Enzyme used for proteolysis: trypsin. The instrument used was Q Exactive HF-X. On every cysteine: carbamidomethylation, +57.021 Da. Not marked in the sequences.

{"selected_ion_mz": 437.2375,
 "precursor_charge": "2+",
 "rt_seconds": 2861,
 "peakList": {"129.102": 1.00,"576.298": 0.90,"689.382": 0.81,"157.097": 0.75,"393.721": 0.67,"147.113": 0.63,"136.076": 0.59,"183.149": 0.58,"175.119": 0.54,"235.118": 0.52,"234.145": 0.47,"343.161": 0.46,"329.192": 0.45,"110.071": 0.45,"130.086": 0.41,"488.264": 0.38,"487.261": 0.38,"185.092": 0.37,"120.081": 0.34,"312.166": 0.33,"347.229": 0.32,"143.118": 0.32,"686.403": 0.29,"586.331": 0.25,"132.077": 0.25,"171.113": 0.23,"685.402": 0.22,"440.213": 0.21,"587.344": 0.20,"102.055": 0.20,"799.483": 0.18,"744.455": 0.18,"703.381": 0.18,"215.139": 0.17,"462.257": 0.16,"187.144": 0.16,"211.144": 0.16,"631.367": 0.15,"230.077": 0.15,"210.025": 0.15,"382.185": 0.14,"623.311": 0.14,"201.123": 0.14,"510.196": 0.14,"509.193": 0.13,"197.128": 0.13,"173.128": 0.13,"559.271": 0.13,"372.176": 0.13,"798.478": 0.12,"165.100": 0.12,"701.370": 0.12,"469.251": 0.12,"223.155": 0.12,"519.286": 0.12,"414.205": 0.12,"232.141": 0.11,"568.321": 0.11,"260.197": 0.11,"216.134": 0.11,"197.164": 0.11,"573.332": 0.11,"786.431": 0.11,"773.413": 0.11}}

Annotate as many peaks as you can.
m/z 147.113: y1 +K
m/z 234.145: y2 +S
m/z 347.229: y3 +L
m/z 462.257: y4 +D
m/z 576.298: y5 +N
m/z 689.382: y6 +I
m/z 786.431: y7 +P
m/z 393.721: y7²⁺
m/z 185.092: b2 +SP
m/z 129.102: y1-H2O
m/z 130.086: y1-NH3
m/z 216.134: y2-H2O
m/z 559.271: y5-NH3
m/z 157.097: a2
m/z 343.161: IND internal
m/z 440.213: PIND internal

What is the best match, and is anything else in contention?
SPINDLSK (99%)

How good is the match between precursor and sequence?
That is an error of +0.1 ppm, since the calculated m/z is 437.2374.

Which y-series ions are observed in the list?
y1, y2, y3, y4, y5, y6 and y7.